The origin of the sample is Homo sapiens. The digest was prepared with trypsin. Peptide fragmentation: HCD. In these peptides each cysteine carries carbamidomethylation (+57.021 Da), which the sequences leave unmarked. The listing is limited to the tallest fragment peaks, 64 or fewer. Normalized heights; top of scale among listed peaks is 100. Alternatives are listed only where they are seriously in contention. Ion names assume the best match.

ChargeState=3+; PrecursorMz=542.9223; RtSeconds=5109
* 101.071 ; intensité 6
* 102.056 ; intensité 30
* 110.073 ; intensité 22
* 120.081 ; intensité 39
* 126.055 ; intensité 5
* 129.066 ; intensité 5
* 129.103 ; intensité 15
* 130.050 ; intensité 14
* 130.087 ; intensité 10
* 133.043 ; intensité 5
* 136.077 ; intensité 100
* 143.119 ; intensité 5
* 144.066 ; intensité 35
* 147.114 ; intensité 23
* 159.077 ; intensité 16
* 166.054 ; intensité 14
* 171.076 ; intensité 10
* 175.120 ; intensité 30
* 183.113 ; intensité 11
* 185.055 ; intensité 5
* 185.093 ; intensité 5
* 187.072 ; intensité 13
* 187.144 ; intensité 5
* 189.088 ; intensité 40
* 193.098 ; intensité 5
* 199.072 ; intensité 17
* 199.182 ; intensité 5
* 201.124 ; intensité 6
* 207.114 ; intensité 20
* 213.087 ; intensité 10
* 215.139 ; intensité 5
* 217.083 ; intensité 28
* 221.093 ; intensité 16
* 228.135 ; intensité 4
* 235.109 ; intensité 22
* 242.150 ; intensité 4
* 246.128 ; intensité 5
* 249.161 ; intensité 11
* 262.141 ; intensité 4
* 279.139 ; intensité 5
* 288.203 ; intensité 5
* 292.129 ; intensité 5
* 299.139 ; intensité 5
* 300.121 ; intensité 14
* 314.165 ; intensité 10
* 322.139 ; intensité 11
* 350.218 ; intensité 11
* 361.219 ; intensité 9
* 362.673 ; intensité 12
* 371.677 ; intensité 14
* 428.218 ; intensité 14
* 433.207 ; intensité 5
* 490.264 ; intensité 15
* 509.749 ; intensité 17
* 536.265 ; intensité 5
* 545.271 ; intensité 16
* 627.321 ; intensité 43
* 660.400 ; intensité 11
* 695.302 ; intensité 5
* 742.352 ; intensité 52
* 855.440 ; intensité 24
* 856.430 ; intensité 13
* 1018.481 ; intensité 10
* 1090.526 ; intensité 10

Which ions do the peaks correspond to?
mz,ion
175.120,y1 +R
361.219,y3 +VS
490.264,y4 +E
627.321,y5 +H
314.165,y5 2+
742.352,y6 +N[+0.9840]
371.677,y6 2+
855.440,y7 +L
428.218,y7 2+
1018.481,y8 +Y
509.749,y8 2+
545.271,y9 2+ +A
217.083,b2 +DT
362.673,y6-H2O 2+
536.265,y9-H2O 2+
199.072,b2-H2O
300.121,b3-H2O
189.088,a2
159.077,int. TG
193.098,int. GY-CO
207.114,int. YA-CO
221.093,int. GY
235.109,int. YA
292.129,int. GYA
322.139,int. TGY
102.056,imm. E
110.073,imm. H
136.077,imm. Y

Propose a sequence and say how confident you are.
DTTGYAYLN[+0.9840]HEVSR
Confidence: almost certain, 99%

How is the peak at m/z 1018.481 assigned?
The signal at m/z 1018.481 is annotated y8: the last 8 residues (YLNHEVSR), charge 1+.

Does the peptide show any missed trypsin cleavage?
No site was missed.

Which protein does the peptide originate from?
Unconventional myosin-Ia (MYO1A, Q9UBC5), residues 221 to 234.